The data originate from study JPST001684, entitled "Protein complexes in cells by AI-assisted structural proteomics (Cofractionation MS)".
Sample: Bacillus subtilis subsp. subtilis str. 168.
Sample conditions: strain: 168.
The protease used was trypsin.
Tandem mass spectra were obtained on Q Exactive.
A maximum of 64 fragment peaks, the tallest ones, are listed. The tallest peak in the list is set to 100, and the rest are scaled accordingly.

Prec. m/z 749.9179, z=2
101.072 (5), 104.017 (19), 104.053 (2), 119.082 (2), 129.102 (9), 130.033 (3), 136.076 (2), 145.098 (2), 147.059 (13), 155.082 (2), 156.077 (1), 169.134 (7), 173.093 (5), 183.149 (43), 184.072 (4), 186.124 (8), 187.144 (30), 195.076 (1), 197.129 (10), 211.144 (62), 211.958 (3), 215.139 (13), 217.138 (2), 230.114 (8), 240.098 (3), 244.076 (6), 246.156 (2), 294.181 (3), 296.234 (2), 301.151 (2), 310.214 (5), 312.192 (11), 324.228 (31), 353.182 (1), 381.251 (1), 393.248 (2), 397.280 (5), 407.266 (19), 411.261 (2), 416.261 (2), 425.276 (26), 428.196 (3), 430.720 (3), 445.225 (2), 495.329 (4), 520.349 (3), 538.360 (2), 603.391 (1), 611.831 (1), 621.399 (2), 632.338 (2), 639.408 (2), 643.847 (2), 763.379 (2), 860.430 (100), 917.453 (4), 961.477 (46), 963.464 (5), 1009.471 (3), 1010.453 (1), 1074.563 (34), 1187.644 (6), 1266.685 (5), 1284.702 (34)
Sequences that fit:
#1 TLPLLTPMSEVAGR[Methyl] | 0.85
Modifications: methylation on R14 | Error: -0.8 ppm | Explained intensity: 77% | Backbone bonds with an ion: 9 of 13 | Organism: Bacillus subtilis | Observed mass: 1497.821 Da
Ions assigned:
| m/z | ion |
|---|---|
| 104.053 | imm M |
| 183.149 | int. LP-CO |
| 187.144 | a2 |
| 197.129 | b2-H2O |
| 211.144 | int. LP |
| 215.139 | b2 |
| 246.156 | y2 |
| 294.181 | b3-H2O |
| 312.192 | b3 |
| 324.228 | int. LPL |
| 397.280 | a4 |
| 407.266 | b4-H2O |
| 416.261 | y4 |
| 425.276 | b4 |
| 430.720 | y8^2+ |
| 520.349 | b5-H2O |
| 538.360 | b5 |
| 621.399 | b6-H2O |
| 632.338 | y6 |
| 639.408 | b6 |
| 763.379 | y7 |
| 860.430 | y8 |
| 961.477 | y9 |
| 1074.563 | y10 |
| 1187.644 | y11 |
| 1266.685 | y12-H2O |
| 1284.702 | y12 |